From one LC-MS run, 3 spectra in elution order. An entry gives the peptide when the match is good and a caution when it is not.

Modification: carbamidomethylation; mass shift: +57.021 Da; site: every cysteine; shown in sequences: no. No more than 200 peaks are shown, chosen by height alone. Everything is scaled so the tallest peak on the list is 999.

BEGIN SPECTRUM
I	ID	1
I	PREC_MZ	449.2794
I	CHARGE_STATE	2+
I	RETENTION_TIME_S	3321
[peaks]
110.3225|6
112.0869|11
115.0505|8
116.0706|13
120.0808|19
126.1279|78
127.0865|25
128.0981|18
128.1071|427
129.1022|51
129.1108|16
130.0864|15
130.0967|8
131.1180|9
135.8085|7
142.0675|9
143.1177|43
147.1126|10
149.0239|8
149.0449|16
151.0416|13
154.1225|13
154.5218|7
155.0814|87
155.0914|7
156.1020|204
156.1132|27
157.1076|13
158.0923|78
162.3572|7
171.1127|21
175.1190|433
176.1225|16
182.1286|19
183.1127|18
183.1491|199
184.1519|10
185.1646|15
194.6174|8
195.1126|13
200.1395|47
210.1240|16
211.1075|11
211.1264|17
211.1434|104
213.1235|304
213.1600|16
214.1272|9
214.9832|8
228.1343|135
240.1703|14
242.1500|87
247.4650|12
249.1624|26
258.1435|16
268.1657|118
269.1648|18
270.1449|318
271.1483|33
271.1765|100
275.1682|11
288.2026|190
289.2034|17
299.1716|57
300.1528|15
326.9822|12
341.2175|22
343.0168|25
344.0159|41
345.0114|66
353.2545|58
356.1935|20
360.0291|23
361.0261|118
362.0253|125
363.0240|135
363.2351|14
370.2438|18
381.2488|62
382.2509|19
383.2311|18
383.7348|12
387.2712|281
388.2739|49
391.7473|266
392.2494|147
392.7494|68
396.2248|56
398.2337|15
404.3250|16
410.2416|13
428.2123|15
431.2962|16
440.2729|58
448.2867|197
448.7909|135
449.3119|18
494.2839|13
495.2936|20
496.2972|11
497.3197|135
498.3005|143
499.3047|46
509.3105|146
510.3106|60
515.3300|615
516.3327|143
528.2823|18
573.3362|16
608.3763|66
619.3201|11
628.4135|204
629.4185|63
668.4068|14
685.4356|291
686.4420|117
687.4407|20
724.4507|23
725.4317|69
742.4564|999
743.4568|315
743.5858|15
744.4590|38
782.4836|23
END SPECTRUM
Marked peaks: 175.1190 -> y1 +R; 288.2026 -> y2 +L; 387.2712 -> y3 +V; 515.3300 -> y4 +Q; 628.4135 -> y5 +L; 685.4356 -> y6 +G; 742.4564 -> y7 +G; 156.1020 -> b1 +(+42.01)-L; 213.1235 -> b2 +G; 270.1449 -> b3 +G; 383.2311 -> b4 +L; 157.1076 -> y1-H2O; 158.0923 -> y1-NH3; 271.1765 -> y2-NH3; 370.2438 -> y3-NH3; 497.3197 -> y4-H2O; 498.3005 -> y4-NH3; 668.4068 -> y6-NH3; 725.4317 -> y7-NH3; 195.1126 -> b2-H2O; 128.1071 -> a1; 242.1500 -> a3; 440.2729 -> parent-H2O^2; 115.0505 -> internal-GG; 143.1177 -> internal-GL-CO; 171.1127 -> internal-GL; 185.1646 -> internal-VL-CO; 200.1395 -> internal-QV-CO; 213.1600 -> internal-VL; 228.1343 -> internal-QV; 299.1716 -> internal-GLQ; 341.2175 -> internal-LQV; 356.1935 -> internal-GGLQ; 112.0869 -> imm. R-NH3; 129.1108 -> a1 13C; 176.1225 -> y1 13C; 214.1272 -> b2 13C; 271.1483 -> b3 13C; 289.2034 -> y2 13C; 388.2739 -> y3 13C; 499.3047 -> y4-NH3 13C; 516.3327 -> y4 13C; 629.4185 -> y5 13C; 686.4420 -> y6 13C; 687.4407 -> y6 13C2; 743.4568 -> y7 13C; 744.4590 -> y7 13C2
Plausible peptides:
1. (+42.01)-LGGLQVLR 99%
Precursor error: -0.1 ppm; Explained intensity: 66%; Measured neutral mass: 896.544 Da; Order not shown by the fragments: none

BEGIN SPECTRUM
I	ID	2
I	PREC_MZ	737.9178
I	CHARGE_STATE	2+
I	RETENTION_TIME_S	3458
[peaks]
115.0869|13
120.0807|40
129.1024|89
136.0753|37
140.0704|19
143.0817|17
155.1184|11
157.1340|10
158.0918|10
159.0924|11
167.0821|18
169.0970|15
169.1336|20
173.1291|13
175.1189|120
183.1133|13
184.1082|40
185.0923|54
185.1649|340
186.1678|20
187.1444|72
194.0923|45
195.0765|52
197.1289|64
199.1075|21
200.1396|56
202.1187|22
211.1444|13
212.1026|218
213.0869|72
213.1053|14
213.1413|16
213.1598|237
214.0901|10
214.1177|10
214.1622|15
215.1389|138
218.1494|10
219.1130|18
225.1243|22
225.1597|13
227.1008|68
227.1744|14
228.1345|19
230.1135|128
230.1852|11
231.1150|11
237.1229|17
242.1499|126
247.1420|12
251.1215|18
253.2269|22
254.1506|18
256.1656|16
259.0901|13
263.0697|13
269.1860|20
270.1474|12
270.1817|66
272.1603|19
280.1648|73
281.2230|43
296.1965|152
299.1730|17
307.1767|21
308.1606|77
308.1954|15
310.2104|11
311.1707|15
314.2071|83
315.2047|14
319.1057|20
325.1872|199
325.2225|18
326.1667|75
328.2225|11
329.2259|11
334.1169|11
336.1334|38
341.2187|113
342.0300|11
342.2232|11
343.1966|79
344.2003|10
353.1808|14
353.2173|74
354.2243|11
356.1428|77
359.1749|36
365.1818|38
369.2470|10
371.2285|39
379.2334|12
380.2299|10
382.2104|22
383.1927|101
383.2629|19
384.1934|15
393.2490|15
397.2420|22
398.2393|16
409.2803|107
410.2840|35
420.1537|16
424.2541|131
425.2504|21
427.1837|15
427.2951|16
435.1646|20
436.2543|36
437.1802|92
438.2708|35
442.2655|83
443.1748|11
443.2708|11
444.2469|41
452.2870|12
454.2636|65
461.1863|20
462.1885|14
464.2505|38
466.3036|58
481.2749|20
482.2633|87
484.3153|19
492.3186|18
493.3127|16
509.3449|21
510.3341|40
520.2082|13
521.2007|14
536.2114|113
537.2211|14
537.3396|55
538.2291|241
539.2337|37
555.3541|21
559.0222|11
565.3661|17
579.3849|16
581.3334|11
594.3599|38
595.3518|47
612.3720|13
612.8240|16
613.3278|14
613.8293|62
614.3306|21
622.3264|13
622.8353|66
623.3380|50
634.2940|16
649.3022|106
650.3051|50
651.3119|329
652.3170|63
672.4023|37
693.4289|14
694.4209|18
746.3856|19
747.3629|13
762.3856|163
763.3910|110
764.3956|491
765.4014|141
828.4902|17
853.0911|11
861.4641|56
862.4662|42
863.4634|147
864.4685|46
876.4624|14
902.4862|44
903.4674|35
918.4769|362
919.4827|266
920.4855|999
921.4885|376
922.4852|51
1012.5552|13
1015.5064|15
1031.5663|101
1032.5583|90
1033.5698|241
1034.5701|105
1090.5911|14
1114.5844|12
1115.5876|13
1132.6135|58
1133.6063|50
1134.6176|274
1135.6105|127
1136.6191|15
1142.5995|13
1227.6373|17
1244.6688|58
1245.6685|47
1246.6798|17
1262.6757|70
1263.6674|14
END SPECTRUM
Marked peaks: 336.1334 -> y2 +CR(+0.98); 437.1802 -> y3 +T; 538.2291 -> y4 +T; 651.3119 -> y5 +L; 764.3956 -> y6 +L; 863.4634 -> y7 +V; 920.4855 -> y8 +G; 1033.5698 -> y9 +L; 1134.6176 -> y10 +T; 1262.6757 -> y11 +Q; 213.1598 -> b2 +VL; 341.2187 -> b3 +Q; 442.2655 -> b4 +T; 555.3541 -> b5 +L; 612.3720 -> b6 +G; 158.0918 -> y1-H2O; 319.1057 -> y2-NH3; 420.1537 -> y3-NH3; 521.2007 -> y4-NH3; 746.3856 -> y6-H2O; 747.3629 -> y6-NH3; 903.4674 -> y8-NH3; 1244.6688 -> y11-H2O; 622.8353 -> y11-H2O^2; 424.2541 -> b4-H2O; 537.3396 -> b5-H2O; 594.3599 -> b6-H2O; 693.4289 -> b7-H2O; 185.1649 -> a2; 187.1444 -> internal-TL-CO; 197.1289 -> internal-TL-H2O; 202.1187 -> internal-QT-CO; 212.1026 -> internal-QT-H2O; 215.1389 -> internal-TL; 227.1744 -> internal-LL; 230.1135 -> internal-QT; 242.1499 -> internal-LQ; 254.1506 -> internal-TLG-H2O; 270.1817 -> internal-LGV; 272.1603 -> internal-TLG; 310.2104 -> internal-LLT-H2O; 325.1872 -> internal-LQT-H2O; 328.2225 -> internal-LLT; 343.1966 -> internal-LQT; 371.2285 -> internal-TLGV; 383.2629 -> internal-LGVL; 186.1678 -> a2 13C; 213.1053 -> internal-QT-H2O 13C; 214.1622 -> b2 13C; 231.1150 -> internal-QT 13C; 342.2232 -> b3 13C; 344.2003 -> internal-LQT 13C; 443.2708 -> b4 13C; 539.2337 -> y4 13C; 623.3380 -> y11-H2O^2 13C; 652.3170 -> y5 13C; 765.4014 -> y6 13C; 864.4685 -> y7 13C; 921.4885 -> y8 13C; 922.4852 -> y8 13C2; 1034.5701 -> y9 13C; 1245.6685 -> y11-H2O 13C; 1246.6798 -> y11-H2O 13C2
Plausible peptides:
1. VLQTLGVLLTTCR(+0.98) 90%
Precursor error: -1.0 ppm; Explained intensity: 55%; Measured neutral mass: 1473.821 Da; Order not shown by the fragments: V1-L2, C12-R13

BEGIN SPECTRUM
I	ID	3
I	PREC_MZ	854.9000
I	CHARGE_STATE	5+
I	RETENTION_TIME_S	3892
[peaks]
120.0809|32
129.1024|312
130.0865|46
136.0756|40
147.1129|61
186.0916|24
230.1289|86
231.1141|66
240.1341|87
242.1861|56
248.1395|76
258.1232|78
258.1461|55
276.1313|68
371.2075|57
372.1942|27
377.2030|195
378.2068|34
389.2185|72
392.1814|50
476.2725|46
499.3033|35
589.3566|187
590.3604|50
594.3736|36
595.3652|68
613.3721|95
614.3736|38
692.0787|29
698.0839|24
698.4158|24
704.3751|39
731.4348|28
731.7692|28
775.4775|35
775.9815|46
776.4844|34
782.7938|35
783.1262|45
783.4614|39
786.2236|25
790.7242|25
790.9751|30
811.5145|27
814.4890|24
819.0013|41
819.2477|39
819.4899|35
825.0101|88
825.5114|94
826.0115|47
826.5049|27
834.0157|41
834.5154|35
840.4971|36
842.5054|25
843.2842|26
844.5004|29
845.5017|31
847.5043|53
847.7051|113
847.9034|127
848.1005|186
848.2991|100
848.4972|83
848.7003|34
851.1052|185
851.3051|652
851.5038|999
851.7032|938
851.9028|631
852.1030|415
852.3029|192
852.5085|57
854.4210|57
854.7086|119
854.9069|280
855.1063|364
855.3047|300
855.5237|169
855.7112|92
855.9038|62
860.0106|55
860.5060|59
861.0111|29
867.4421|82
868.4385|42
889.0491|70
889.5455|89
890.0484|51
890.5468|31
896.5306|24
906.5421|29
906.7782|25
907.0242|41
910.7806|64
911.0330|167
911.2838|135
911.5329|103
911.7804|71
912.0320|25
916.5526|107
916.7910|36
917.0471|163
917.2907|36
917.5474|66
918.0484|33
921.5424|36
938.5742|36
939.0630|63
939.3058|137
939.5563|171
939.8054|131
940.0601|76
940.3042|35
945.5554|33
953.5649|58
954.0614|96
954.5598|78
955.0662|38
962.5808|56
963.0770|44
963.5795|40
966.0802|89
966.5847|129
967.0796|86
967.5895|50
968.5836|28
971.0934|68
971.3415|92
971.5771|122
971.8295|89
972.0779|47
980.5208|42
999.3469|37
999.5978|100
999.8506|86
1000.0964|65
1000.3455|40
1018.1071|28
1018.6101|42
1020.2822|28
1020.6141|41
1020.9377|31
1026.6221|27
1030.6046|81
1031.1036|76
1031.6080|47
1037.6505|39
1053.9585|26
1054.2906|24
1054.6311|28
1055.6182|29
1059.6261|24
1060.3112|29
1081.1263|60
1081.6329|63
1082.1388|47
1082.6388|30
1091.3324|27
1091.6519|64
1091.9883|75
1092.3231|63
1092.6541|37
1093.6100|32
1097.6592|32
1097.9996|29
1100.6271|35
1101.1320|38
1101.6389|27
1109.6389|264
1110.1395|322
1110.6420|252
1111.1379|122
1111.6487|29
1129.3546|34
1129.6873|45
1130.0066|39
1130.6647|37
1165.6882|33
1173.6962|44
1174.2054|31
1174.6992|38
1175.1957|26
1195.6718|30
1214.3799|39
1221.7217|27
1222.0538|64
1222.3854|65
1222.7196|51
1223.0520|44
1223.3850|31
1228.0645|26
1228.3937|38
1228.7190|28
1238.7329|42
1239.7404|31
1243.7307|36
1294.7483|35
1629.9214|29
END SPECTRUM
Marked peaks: 147.1129 -> y1 +K; 377.2030 -> y3 +TE; 476.2725 -> y4 +V; 589.3566 -> y5 +L; 704.3751 -> y6 +D; 867.4421 -> y7 +Y; 980.5208 -> y8 +L; 1093.6100 -> y9 +L; 860.0106 -> y15^2; 916.5526 -> y16^2 +L; 966.0802 -> y17^2 +V; 1030.6046 -> y18^2 +E; 1081.1263 -> y19^2 +T; 1109.6389 -> y20^2 +G; 1173.6962 -> y21^2 +K; 782.7938 -> y21^3; 939.5563 -> y25^3; 1214.3799 -> y33^3; 1294.7483 -> y35^3 +KL; 276.1313 -> b2 +QF; 389.2185 -> b3 +L; 834.0157 -> b15^2; 1055.6182 -> b19^2; 851.5038 -> b23^3; 1097.6592 -> b30^3; 1228.0645 -> b33^3 +LYD; 129.1024 -> y1-H2O; 130.0865 -> y1-NH3; 258.1461 -> y2-H2O; 230.1289 -> y4-NH3^2; 1100.6271 -> y20-H2O^2; 258.1232 -> b2-H2O; 371.2075 -> b3-H2O; 372.1942 -> b3-NH3; 499.3033 -> b4-H2O; 613.3721 -> b5-NH3; 840.4971 -> b8-NH3; 775.4775 -> b14-H2O^2; 775.9815 -> b14-NH3^2; 825.0101 -> b15-H2O^2; 889.5455 -> b16-H2O^2; 954.0614 -> b17-H2O^2; 1018.1071 -> b18-H2O^2; 1018.6101 -> b18-NH3^2; 248.1395 -> a2; 851.3051 -> parent-H2O^5; 854.9069 -> parent^5; 242.1861 -> internal-LK; 392.1814 -> internal-LYD; 120.0809 -> imm. F; 136.0756 -> imm. Y; 378.2068 -> y3 13C; 590.3604 -> y5 13C; 614.3736 -> b5-NH3 13C; 776.4844 -> b14-NH3^2 13C; 783.1262 -> y21^3 13C; 783.4614 -> y21^3 13C2; 825.5114 -> b15-H2O^2 13C; 826.0115 -> b15-H2O^2 13C2; 834.5154 -> b15^2 13C; 855.1063 -> parent^5 13C; 855.3047 -> parent^5 13C2; 860.5060 -> y15^2 13C; 861.0111 -> y15^2 13C2; 868.4385 -> y7 13C; 890.0484 -> b16-H2O^2 13C; 890.5468 -> b16-H2O^2 13C2; 917.0471 -> y16^2 13C; 917.5474 -> y16^2 13C2; 918.0484 -> y16^2 13C3; 954.5598 -> b17-H2O^2 13C; 955.0662 -> b17-H2O^2 13C2; 966.5847 -> y17^2 13C; 967.0796 -> y17^2 13C2; 967.5895 -> y17^2 13C3; 1031.1036 -> y18^2 13C; 1031.6080 -> y18^2 13C2; 1081.6329 -> y19^2 13C; 1082.1388 -> y19^2 13C2; 1082.6388 -> y19^2 13C3; 1097.9996 -> b30^3 13C; 1101.1320 -> y20-H2O^2 13C; 1101.6389 -> y20-H2O^2 13C2; 1110.1395 -> y20^2 13C; 1110.6420 -> y20^2 13C2; 1111.1379 -> y20^2 13C3; 1174.2054 -> y21^2 13C; 1174.6992 -> y21^2 13C2; 1175.1957 -> y21^2 13C3; 1228.3937 -> b33^3 13C; 1228.7190 -> b33^3 13C2
Plausible peptides:
1. QFLKLGGLQVLRTLVQ(+0.98)EKGTEVLAVRVVTLLYDLVTEK 50%
2. QFLKLGGLQVLRTLVQEKGTEVLAVRVVTLLYDLVTEK as its M+1 isotope 35%
3. QFLKLGGLQ(+0.98)VLRTLVQEKGTEVLAVRVVTLLYDLVTEK 10%
Measured neutral mass: 4269.464 Da

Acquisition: Sample source (organism): Homo sapiens. Digestion enzyme: trypsin. Fragmentation technique: HCD.